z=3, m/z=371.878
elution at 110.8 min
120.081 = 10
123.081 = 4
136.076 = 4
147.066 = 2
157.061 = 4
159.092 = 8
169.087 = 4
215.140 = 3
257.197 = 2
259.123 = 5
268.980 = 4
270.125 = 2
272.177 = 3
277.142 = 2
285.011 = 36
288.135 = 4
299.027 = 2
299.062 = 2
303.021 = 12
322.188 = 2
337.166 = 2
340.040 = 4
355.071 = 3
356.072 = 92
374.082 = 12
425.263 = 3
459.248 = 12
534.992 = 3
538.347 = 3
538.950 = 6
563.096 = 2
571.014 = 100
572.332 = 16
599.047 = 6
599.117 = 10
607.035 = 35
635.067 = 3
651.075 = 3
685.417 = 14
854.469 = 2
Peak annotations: 322.188 y2 | 459.248 y3 | 572.332 y4 | 685.417 y5 | 854.469 y6-NH3 | 215.140 a2 | 120.081 imm. F | 159.092 imm. W
Potential peptides:
1. LEWLIHRF (prob. 0.99)
Calculated monoisotopic mass: 1112.6131 Da
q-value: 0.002

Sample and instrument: The sample material stems from Homo sapiens. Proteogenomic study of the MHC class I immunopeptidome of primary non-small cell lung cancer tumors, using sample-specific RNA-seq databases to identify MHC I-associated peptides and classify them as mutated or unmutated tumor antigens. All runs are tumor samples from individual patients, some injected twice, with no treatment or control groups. Conditions of this sample: material: lung tumor tissue; clinical group: non-small cell lung carcinoma; extract: MHC class I immunoprecipitation (W6/32), eluted peptides. These are peptides measured without any protease digest. Data acquired on orbitrap.